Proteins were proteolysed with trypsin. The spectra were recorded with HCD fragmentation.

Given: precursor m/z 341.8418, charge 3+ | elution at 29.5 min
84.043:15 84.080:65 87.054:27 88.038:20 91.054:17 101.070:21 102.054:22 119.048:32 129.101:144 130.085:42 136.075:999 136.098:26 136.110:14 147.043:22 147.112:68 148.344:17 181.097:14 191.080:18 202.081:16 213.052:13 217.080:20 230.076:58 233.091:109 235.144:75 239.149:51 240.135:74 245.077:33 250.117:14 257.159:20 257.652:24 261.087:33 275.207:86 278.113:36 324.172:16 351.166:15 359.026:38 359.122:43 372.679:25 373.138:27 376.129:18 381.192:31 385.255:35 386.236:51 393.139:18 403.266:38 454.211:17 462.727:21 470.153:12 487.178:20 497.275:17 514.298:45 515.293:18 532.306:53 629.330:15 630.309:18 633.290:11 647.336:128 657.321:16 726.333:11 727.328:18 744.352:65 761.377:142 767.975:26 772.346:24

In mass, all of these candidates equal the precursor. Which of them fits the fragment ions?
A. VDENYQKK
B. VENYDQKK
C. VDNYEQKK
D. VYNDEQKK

Answer: D (VYNDEQKK). b and y ions matched in the spectrum: 4 for A, 4 for B, 5 for C and 9 for D.

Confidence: 99%
Fragment annotation:
84.043,Imm-E-H2O
84.080,Imm-K-NH3
87.054,Imm-N
88.038,Imm-D
101.070,Imm-Q
102.054,Imm-E
129.101,y1-H2O+
130.085,y1-NH3+
136.075,Imm-Y
147.112,y1+
202.081,internal ND-CO
217.080,internal DE-CO
230.076,internal ND
235.144,a2+
245.077,internal DE
250.117,internal YN-CO
257.159,internal QK
257.652,y4-H2O++
275.207,y2+
278.113,internal YN
324.172,y5++
359.122,internal NDE
372.679,y6-NH3++
381.192,y6++
385.255,y3-H2O+
386.236,y3-NH3+
393.139,internal YND
403.266,y3+
454.211,y7-NH3++
462.727,y7++
487.178,internal NDEQ
514.298,y4-H2O+
532.306,y4+
629.330,y5-H2O+
630.309,y5-NH3+
647.336,y5+
744.352,y6-NH3+
761.377,y6+